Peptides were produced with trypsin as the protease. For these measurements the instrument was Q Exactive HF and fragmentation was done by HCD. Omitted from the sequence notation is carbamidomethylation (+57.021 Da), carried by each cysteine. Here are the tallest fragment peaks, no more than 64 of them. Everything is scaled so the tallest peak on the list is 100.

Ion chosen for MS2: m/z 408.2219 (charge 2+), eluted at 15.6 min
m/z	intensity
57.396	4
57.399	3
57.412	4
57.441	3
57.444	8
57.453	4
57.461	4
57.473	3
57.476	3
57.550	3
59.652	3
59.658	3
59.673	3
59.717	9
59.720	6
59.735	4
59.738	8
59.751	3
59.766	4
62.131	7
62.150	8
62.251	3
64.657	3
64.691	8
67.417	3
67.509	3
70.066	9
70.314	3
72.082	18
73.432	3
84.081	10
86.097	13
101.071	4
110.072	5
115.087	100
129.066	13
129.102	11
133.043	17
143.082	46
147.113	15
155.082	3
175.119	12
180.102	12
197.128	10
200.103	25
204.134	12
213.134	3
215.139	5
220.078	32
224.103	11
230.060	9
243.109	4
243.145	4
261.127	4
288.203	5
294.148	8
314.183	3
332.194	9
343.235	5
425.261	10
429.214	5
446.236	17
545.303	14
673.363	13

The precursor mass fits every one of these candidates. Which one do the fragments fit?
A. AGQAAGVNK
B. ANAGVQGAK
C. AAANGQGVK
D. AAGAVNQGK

D - AAGAVNQGK.

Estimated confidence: firm, 99%
Ions assigned: 147.113 = y1 +K | 204.134 = y2 +G | 332.194 = y3 +Q | 446.236 = y4 +N | 545.303 = y5 +V | 673.363 = y7 +GA | 143.082 = b2 +AA | 200.103 = b3 +G | 129.102 = y1-H2O | 314.183 = y3-H2O | 429.214 = y4-NH3 | 115.087 = a2 | 129.066 = int. AG | 243.109 = int. NQ | 72.082 = Imm-V | 84.081 = Imm-K-NH3 | 101.071 = Imm-Q